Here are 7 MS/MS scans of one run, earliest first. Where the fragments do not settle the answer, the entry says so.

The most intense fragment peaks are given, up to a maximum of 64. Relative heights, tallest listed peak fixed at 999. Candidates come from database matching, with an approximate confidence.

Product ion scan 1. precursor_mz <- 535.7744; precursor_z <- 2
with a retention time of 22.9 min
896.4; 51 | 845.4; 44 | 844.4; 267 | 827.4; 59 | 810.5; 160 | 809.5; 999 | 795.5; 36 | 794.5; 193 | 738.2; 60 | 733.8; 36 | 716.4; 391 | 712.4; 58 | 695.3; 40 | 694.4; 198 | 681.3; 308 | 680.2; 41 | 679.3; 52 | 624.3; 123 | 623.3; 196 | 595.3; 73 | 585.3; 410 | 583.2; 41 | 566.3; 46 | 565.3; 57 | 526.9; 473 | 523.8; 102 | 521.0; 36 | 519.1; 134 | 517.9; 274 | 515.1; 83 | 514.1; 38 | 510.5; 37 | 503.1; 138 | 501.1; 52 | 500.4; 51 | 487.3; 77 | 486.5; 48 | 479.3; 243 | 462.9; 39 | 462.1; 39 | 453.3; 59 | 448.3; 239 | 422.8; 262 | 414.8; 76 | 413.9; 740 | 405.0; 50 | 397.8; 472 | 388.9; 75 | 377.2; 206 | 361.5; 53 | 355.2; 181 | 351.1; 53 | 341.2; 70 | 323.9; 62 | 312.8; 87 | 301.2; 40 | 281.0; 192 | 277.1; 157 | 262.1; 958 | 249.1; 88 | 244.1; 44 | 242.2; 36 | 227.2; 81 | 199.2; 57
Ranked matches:
- LLQMHAN[Deamidated]SR | firm, 99%
Stretches of unproven order: none
Peak identities:
896.4; 51 b(8) | 845.4; 44 y(7)+i | 844.4; 267 y(7) | 827.4; 59 y(7)-NH3 | 810.5; 160 b(7)+i | 809.5; 999 b(7) | 795.5; 36 none | 794.5; 193 none | 738.2; 60 none | 733.8; 36 none | 716.4; 391 y(6) | 712.4; 58 none | 695.3; 40 b(6)+i | 694.4; 198 b(6) | 681.3; 308 none | 680.2; 41 none | 679.3; 52 none | 624.3; 123 none | 623.3; 196 b(5) | 595.3; 73 a(5) | 585.3; 410 y(5) | 583.2; 41 none | 566.3; 46 none | 565.3; 57 none | 526.9; 473 parent-H2O^2 | 523.8; 102 none | 521.0; 36 none | 519.1; 134 none | 517.9; 274 none | 515.1; 83 none | 514.1; 38 none | 510.5; 37 none | 503.1; 138 none | 501.1; 52 none | 500.4; 51 none | 487.3; 77 none | 486.5; 48 none | 479.3; 243 y(8)^2 | 462.9; 39 none | 462.1; 39 none | 453.3; 59 none | 448.3; 239 y(4) | 422.8; 262 y(7)^2 | 414.8; 76 none | 413.9; 740 none | 405.0; 50 none | 397.8; 472 none | 388.9; 75 none | 377.2; 206 y(3) | 361.5; 53 none | 355.2; 181 b(3) | 351.1; 53 none | 341.2; 70 none | 323.9; 62 none | 312.8; 87 none | 301.2; 40 none | 281.0; 192 none | 277.1; 157 none | 262.1; 958 y(2) | 249.1; 88 none | 244.1; 44 y(2)-H2O | 242.2; 36 none | 227.2; 81 b(2) | 199.2; 57 a(2)

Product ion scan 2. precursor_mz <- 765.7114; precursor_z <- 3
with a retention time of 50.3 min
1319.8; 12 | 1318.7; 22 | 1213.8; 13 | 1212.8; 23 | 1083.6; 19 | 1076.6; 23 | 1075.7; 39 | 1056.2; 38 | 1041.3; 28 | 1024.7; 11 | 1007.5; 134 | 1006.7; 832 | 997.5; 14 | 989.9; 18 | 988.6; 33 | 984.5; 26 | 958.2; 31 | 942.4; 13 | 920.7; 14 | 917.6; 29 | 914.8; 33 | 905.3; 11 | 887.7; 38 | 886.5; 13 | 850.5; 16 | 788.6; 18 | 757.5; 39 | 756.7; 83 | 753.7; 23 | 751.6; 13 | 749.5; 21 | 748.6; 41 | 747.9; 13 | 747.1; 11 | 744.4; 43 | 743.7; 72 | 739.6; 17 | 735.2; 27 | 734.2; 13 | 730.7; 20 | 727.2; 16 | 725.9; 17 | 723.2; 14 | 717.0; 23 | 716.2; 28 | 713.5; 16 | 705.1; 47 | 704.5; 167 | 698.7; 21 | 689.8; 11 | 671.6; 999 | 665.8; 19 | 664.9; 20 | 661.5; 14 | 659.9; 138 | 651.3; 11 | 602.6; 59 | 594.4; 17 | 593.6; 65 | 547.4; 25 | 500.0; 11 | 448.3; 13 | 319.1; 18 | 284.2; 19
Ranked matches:
- ALVPSGASTGEH[Carbamidomethyl]EAVELRDGDK | speculative, 10%
- ALVPSGASTGEHEAVELRD[Carbamidomethyl]GDK | speculative, 5%
- ALVPSGASTGEHEAVELRDGD[Carbamidomethyl]K | speculative, 5%
- ALVPSGASTGEHEAVE[Carbamidomethyl]LRDGDK | speculative, 5%
- anything else | fair, 75%
Peak identities (best match):
1319.8; 12 none | 1318.7; 22 none | 1213.8; 13 none | 1212.8; 23 none | 1083.6; 19 none | 1076.6; 23 none | 1075.7; 39 none | 1056.2; 38 y(20)^2 | 1041.3; 28 none | 1024.7; 11 none | 1007.5; 134 none | 1006.7; 832 y(19)^2 | 997.5; 14 none | 989.9; 18 none | 988.6; 33 none | 984.5; 26 y(9)-H2O | 958.2; 31 y(18)^2 | 942.4; 13 none | 920.7; 14 none | 917.6; 29 none | 914.8; 33 none | 905.3; 11 none | 887.7; 38 none | 886.5; 13 none | 850.5; 16 none | 788.6; 18 none | 757.5; 39 none | 756.7; 83 y(13)^2 | 753.7; 23 none | 751.6; 13 none | 749.5; 21 none | 748.6; 41 none | 747.9; 13 none | 747.1; 11 none | 744.4; 43 none | 743.7; 72 none | 739.6; 17 none | 735.2; 27 none | 734.2; 13 none | 730.7; 20 none | 727.2; 16 none | 725.9; 17 none | 723.2; 14 none | 717.0; 23 none | 716.2; 28 none | 713.5; 16 none | 705.1; 47 none | 704.5; 167 y(20)^3 | 698.7; 21 none | 689.8; 11 none | 671.6; 999 y(19)^3 | 665.8; 19 none | 664.9; 20 none | 661.5; 14 none | 659.9; 138 b(19)^3 | 651.3; 11 none | 602.6; 59 none | 594.4; 17 none | 593.6; 65 none | 547.4; 25 none | 500.0; 11 none | 448.3; 13 none | 319.1; 18 none | 284.2; 19 none

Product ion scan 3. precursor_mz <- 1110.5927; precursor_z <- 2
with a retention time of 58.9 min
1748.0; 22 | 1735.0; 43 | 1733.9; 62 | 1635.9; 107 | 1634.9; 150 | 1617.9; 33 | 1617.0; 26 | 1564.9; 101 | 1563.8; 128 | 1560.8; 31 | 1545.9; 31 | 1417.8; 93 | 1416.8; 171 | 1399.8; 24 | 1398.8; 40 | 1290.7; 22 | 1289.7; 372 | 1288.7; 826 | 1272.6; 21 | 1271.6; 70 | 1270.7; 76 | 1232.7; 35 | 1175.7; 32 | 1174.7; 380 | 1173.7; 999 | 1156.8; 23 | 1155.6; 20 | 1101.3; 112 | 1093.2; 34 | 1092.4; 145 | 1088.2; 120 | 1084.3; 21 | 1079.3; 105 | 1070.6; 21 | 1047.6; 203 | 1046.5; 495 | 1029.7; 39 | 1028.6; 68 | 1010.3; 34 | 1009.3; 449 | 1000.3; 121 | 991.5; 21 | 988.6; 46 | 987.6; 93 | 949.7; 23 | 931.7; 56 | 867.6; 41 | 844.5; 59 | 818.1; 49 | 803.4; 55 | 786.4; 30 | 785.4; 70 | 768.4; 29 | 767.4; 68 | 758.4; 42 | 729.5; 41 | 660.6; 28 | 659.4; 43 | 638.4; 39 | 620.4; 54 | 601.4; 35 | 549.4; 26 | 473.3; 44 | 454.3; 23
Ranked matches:
- TTPSVVAFKN[Deamidated]GETQVGEVAKR picked at isotope +1 | good, 90%
Stretches of unproven order: P3-V5, G11-E12, T13-Q14, G16-E17, V18-R21
Peak identities:
1748.0; 22 none | 1735.0; 43 y(16)+i | 1733.9; 62 y(16) | 1635.9; 107 y(15)+i | 1634.9; 150 y(15) | 1617.9; 33 none | 1617.0; 26 none | 1564.9; 101 y(14)+i | 1563.8; 128 y(14) | 1560.8; 31 b(15) | 1545.9; 31 y(14)-H2O | 1417.8; 93 y(13)+i | 1416.8; 171 y(13) | 1399.8; 24 none | 1398.8; 40 y(13)-H2O | 1290.7; 22 none | 1289.7; 372 y(12)+i | 1288.7; 826 y(12) | 1272.6; 21 none | 1271.6; 70 none | 1270.7; 76 y(12)-H2O | 1232.7; 35 b(12) | 1175.7; 32 none | 1174.7; 380 y(11)+i | 1173.7; 999 y(11) | 1156.8; 23 none | 1155.6; 20 y(11)-H2O | 1101.3; 112 parent-H2O^2 | 1093.2; 34 none | 1092.4; 145 none | 1088.2; 120 none | 1084.3; 21 none | 1079.3; 105 none | 1070.6; 21 none | 1047.6; 203 b(10)+i | 1046.5; 495 b(10) | 1029.7; 39 none | 1028.6; 68 b(10)-H2O | 1010.3; 34 none | 1009.3; 449 y(19)^2 | 1000.3; 121 y(19)-H2O^2 | 991.5; 21 none | 988.6; 46 y(9)+i | 987.6; 93 y(9) | 949.7; 23 none | 931.7; 56 none | 867.6; 41 y(16)^2 | 844.5; 59 none | 818.1; 49 y(15)^2 | 803.4; 55 b(8) | 786.4; 30 none | 785.4; 70 b(8)-H2O | 768.4; 29 none | 767.4; 68 none | 758.4; 42 y(7) | 729.5; 41 none | 660.6; 28 none | 659.4; 43 y(6) | 638.4; 39 b(7)-H2O | 620.4; 54 none | 601.4; 35 none | 549.4; 26 none | 473.3; 44 y(4) | 454.3; 23 none

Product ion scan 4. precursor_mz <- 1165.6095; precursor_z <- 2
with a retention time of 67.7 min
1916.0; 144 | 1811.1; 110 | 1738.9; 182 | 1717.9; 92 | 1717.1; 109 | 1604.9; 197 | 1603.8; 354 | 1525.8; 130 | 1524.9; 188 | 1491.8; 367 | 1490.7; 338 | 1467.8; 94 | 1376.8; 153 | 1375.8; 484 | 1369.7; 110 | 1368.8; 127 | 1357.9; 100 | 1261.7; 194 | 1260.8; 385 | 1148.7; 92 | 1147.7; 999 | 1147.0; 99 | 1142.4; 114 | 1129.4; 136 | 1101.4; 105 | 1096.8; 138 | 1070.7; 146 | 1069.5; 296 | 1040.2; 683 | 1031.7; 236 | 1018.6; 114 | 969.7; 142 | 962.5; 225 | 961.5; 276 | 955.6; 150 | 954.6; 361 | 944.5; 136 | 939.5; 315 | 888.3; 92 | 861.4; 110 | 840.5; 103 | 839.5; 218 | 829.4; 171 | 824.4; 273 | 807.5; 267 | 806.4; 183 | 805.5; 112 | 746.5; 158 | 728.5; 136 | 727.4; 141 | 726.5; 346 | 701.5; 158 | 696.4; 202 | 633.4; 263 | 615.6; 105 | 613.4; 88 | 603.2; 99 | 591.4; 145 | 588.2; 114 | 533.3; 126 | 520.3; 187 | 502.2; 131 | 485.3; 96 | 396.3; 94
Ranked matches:
- HIYAQIIDDNK[Carboxymethyl]GVTLAQASSK | fair, 75%
- anything else | speculative, 25%
Peak identities:
1916.0; 144 none | 1811.1; 110 b(16) | 1738.9; 182 none | 1717.9; 92 y(16) | 1717.1; 109 none | 1604.9; 197 y(15) | 1603.8; 354 none | 1525.8; 130 b(13) | 1524.9; 188 none | 1491.8; 367 y(14) | 1490.7; 338 none | 1467.8; 94 none | 1376.8; 153 none | 1375.8; 484 none | 1369.7; 110 none | 1368.8; 127 none | 1357.9; 100 none | 1261.7; 194 y(12) | 1260.8; 385 none | 1148.7; 92 y(11)+i | 1147.7; 999 y(11) | 1147.0; 99 none | 1142.4; 114 none | 1129.4; 136 none | 1101.4; 105 none | 1096.8; 138 none | 1070.7; 146 none | 1069.5; 296 b(9) | 1040.2; 683 b(19)-H2O^2 or y(19)^2 | 1031.7; 236 y(19)-H2O^2 | 1018.6; 114 none | 969.7; 142 none | 962.5; 225 none | 961.5; 276 y(10) | 955.6; 150 b(8)+i | 954.6; 361 b(8) | 944.5; 136 y(10)-NH3 | 939.5; 315 none | 888.3; 92 none | 861.4; 110 none | 840.5; 103 b(7)+i | 839.5; 218 b(7) | 829.4; 171 none | 824.4; 273 none | 807.5; 267 none | 806.4; 183 none | 805.5; 112 y(8) | 746.5; 158 y(14)^2 | 728.5; 136 none | 727.4; 141 b(6)+i | 726.5; 346 b(6) | 701.5; 158 none | 696.4; 202 none | 633.4; 263 none | 615.6; 105 none | 613.4; 88 b(5) | 603.2; 99 none | 591.4; 145 y(6) | 588.2; 114 none | 533.3; 126 none | 520.3; 187 y(5) | 502.2; 131 y(5)-H2O | 485.3; 96 b(4) | 396.3; 94 b(3)-H2O

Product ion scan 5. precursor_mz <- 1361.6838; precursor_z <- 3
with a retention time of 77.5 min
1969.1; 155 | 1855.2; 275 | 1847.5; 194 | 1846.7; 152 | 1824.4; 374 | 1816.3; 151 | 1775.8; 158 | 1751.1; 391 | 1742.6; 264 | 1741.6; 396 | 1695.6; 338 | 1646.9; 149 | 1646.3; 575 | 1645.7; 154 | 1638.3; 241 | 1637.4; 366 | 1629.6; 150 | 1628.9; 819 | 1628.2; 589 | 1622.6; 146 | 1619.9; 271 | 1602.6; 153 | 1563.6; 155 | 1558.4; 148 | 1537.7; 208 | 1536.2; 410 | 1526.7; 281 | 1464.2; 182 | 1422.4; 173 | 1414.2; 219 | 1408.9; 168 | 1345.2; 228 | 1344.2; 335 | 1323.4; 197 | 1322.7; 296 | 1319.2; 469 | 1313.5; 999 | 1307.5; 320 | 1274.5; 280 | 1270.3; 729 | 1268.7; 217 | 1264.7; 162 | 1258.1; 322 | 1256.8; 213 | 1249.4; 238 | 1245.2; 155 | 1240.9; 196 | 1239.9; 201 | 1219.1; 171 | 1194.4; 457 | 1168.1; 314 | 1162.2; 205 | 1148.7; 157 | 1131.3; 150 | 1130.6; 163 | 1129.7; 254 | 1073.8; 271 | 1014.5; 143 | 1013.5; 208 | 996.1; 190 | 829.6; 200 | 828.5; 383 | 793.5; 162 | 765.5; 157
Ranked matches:
- YVSSEQVSEEEIN[Deamidated]HEREVLKQQALNEGKPENIVEK | tentative, 50%
- YVSSEQVSEEEINHEREVLKQ[Deamidated]QALNEGKPENIVEK | speculative, 20%
- YVSSEQVSEEEINHEREVLKQQ[Deamidated]ALNEGKPENIVEK | speculative, 5%
- anything else | speculative, 25%
Peak identities (best match):
1969.1; 155 b(34)^2 | 1855.2; 275 b(32)^2 | 1847.5; 194 none | 1846.7; 152 none | 1824.4; 374 y(31)^2 | 1816.3; 151 none | 1775.8; 158 none | 1751.1; 391 none | 1742.6; 264 none | 1741.6; 396 b(30)^2 | 1695.6; 338 y(29)^2 | 1646.9; 149 none | 1646.3; 575 y(28)^2 | 1645.7; 154 none | 1638.3; 241 none | 1637.4; 366 none | 1629.6; 150 none | 1628.9; 819 none | 1628.2; 589 b(28)^2 | 1622.6; 146 none | 1619.9; 271 none | 1602.6; 153 y(27)^2 | 1563.6; 155 none | 1558.4; 148 none | 1537.7; 208 y(26)^2 | 1536.2; 410 b(26)^2 | 1526.7; 281 b(26)-H2O^2 | 1464.2; 182 none | 1422.4; 173 none | 1414.2; 219 b(24)^2 | 1408.9; 168 y(24)^2 | 1345.2; 228 none | 1344.2; 335 none | 1323.4; 197 none | 1322.7; 296 none | 1319.2; 469 none | 1313.5; 999 none | 1307.5; 320 y(34)^3 | 1274.5; 280 y(33)^3 | 1270.3; 729 b(33)^3 | 1268.7; 217 none | 1264.7; 162 none | 1258.1; 322 b(21)^2 | 1256.8; 213 y(11) | 1249.4; 238 none | 1245.2; 155 none | 1240.9; 196 none | 1239.9; 201 none | 1219.1; 171 none | 1194.4; 457 b(20)^2 | 1168.1; 314 none | 1162.2; 205 none | 1148.7; 157 none | 1131.3; 150 none | 1130.6; 163 none | 1129.7; 254 none | 1073.8; 271 b(18)^2 | 1014.5; 143 y(9)+i | 1013.5; 208 y(9) | 996.1; 190 none | 829.6; 200 y(7)+i | 828.5; 383 y(7) | 793.5; 162 b(7) | 765.5; 157 none

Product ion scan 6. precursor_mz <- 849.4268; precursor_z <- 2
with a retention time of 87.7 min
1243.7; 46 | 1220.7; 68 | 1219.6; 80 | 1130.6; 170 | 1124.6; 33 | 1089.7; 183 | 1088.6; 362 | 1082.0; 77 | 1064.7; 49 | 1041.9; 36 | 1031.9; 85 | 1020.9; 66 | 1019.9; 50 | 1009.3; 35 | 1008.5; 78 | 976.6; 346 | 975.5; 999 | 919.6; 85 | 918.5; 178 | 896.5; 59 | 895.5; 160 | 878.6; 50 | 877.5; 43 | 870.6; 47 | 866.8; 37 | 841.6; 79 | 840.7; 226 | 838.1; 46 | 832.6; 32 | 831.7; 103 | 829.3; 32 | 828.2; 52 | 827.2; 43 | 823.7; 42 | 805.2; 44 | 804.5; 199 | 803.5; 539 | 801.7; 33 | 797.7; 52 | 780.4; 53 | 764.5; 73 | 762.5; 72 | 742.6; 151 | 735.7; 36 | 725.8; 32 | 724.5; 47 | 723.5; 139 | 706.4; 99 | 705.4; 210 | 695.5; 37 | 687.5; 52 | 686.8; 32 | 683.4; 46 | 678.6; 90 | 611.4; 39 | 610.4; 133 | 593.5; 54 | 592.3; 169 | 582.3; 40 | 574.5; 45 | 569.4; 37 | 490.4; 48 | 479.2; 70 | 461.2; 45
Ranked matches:
- ITYTMIGDPSQ[Deamidated]TITR | good, 95%
Stretches of unproven order: I1-T2, Y3-T4, S10-Q11, T12-R15
Peak identities:
1243.7; 46 none | 1220.7; 68 y(11)+i | 1219.6; 80 y(11) | 1130.6; 170 none | 1124.6; 33 none | 1089.7; 183 y(10)+i | 1088.6; 362 y(10) | 1082.0; 77 none | 1064.7; 49 none | 1041.9; 36 none | 1031.9; 85 none | 1020.9; 66 none | 1019.9; 50 none | 1009.3; 35 none | 1008.5; 78 none | 976.6; 346 y(9)+i | 975.5; 999 y(9) | 919.6; 85 y(8)+i | 918.5; 178 y(8) | 896.5; 59 b(8)+i | 895.5; 160 b(8) | 878.6; 50 none | 877.5; 43 b(8)-H2O | 870.6; 47 none | 866.8; 37 none | 841.6; 79 none | 840.7; 226 parent-H2O^2 | 838.1; 46 none | 832.6; 32 none | 831.7; 103 none | 829.3; 32 none | 828.2; 52 none | 827.2; 43 none | 823.7; 42 none | 805.2; 44 none | 804.5; 199 y(7)+i | 803.5; 539 y(7) | 801.7; 33 none | 797.7; 52 none | 780.4; 53 b(7) | 764.5; 73 none | 762.5; 72 b(7)-H2O | 742.6; 151 y(13)^2 | 735.7; 36 none | 725.8; 32 none | 724.5; 47 b(6)+i | 723.5; 139 b(6) | 706.4; 99 y(6) | 705.4; 210 b(6)-H2O | 695.5; 37 a(6) | 687.5; 52 none | 686.8; 32 none | 683.4; 46 none | 678.6; 90 none | 611.4; 39 b(5)+i | 610.4; 133 b(5) | 593.5; 54 b(5)-H2O+i | 592.3; 169 b(5)-H2O | 582.3; 40 a(5) | 574.5; 45 none | 569.4; 37 none | 490.4; 48 y(4) | 479.2; 70 b(4) | 461.2; 45 b(4)-H2O

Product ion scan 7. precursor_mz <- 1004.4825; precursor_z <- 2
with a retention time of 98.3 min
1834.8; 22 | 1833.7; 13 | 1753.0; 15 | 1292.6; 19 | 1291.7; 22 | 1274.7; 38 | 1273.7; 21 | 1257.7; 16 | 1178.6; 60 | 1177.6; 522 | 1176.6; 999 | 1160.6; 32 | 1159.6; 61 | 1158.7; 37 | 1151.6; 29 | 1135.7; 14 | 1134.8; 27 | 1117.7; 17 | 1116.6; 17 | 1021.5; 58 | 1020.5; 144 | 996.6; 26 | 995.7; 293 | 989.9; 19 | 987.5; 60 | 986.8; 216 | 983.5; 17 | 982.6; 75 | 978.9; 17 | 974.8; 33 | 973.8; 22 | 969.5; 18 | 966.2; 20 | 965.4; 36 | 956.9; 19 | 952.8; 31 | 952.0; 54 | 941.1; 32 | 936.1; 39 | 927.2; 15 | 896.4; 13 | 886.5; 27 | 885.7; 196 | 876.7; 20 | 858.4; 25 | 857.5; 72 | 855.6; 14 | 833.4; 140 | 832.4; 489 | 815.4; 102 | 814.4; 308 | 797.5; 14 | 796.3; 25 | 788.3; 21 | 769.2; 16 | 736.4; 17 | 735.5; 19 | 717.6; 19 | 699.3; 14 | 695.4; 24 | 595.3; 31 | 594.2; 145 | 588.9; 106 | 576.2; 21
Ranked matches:
- HTPFFSN[Deamidated]YRPQFYFR | firm, 99%
Stretches of unproven order: P3-S6, Y8-R9, P10-R15
Peak identities:
1834.8; 22 none | 1833.7; 13 none | 1753.0; 15 none | 1292.6; 19 y(9)+i | 1291.7; 22 y(9) | 1274.7; 38 y(9)-NH3 | 1273.7; 21 y(9)-H2O | 1257.7; 16 none | 1178.6; 60 none | 1177.6; 522 y(8)+i | 1176.6; 999 y(8) | 1160.6; 32 y(8)-NH3+i | 1159.6; 61 y(8)-NH3 | 1158.7; 37 y(8)-H2O | 1151.6; 29 b(9) | 1135.7; 14 none | 1134.8; 27 none | 1117.7; 17 none | 1116.6; 17 none | 1021.5; 58 none | 1020.5; 144 none | 996.6; 26 none | 995.7; 293 parent-H2O^2 | 989.9; 19 none | 987.5; 60 none | 986.8; 216 none | 983.5; 17 none | 982.6; 75 none | 978.9; 17 none | 974.8; 33 none | 973.8; 22 none | 969.5; 18 none | 966.2; 20 none | 965.4; 36 none | 956.9; 19 none | 952.8; 31 none | 952.0; 54 none | 941.1; 32 none | 936.1; 39 y(14)^2 | 927.2; 15 none | 896.4; 13 none | 886.5; 27 none | 885.7; 196 y(13)^2 | 876.7; 20 none | 858.4; 25 y(6)+i | 857.5; 72 y(6) | 855.6; 14 none | 833.4; 140 b(7)+i | 832.4; 489 b(7) | 815.4; 102 none | 814.4; 308 b(7)-H2O | 797.5; 14 none | 796.3; 25 none | 788.3; 21 none | 769.2; 16 none | 736.4; 17 none | 735.5; 19 none | 717.6; 19 none | 699.3; 14 none | 695.4; 24 none | 595.3; 31 none | 594.2; 145 none | 588.9; 106 y(8)^2 | 576.2; 21 none

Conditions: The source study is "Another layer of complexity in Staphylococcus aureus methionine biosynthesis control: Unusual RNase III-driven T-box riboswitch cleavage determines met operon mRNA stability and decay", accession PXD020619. Origin (species): Staphylococcus aureus subsp. aureus str. Newman. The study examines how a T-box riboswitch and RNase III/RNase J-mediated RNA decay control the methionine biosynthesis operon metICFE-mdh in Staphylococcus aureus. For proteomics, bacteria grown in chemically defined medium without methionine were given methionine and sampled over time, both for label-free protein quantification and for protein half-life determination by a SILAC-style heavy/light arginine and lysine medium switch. Recorded for this sample: strain: Newman; material: cells; medium: chemically defined medium without methionine; treatment: methionine addition after methionine deprivation; dose: 10 mM methionine; time: 240 min after methionine addition; method: Orbitrap Elite, label-free. Proteins were digested with trypsin. Acquired with CID fragmentation. Expect fragment mass errors of up to 0.5 m/z.